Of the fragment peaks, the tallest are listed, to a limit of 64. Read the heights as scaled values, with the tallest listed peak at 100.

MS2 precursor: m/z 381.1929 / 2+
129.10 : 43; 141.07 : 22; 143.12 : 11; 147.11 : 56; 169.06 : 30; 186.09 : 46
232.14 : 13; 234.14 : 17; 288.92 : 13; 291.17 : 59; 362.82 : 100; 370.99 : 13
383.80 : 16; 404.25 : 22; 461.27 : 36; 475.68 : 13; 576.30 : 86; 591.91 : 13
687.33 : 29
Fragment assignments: {"576.30": "y6", "291.17": "y3", "147.11": "y1", "186.09": "b2", "129.10": "y1-18", "461.27": "y5", "169.06": "b2-17", "687.33": "y7-17", "404.25": "y4", "234.14": "y2"}
Rank 1: GQDGIGSK
Reliability: 0.99
Mass error: -0.4 ppm | Cleavages seen: 6 of 7 | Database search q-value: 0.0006 | From protein: Poly [ADP-ribose] polymerase 1 (PARP1, P09874) | Measured neutral mass: 760.371 Da

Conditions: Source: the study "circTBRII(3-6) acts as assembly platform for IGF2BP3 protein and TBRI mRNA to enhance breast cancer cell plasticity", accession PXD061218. Sample species: Homo sapiens. Protein digestion was performed with trypsin. Fragmentation was carried out by HCD, with Orbitrap Exploris 480 as the instrument.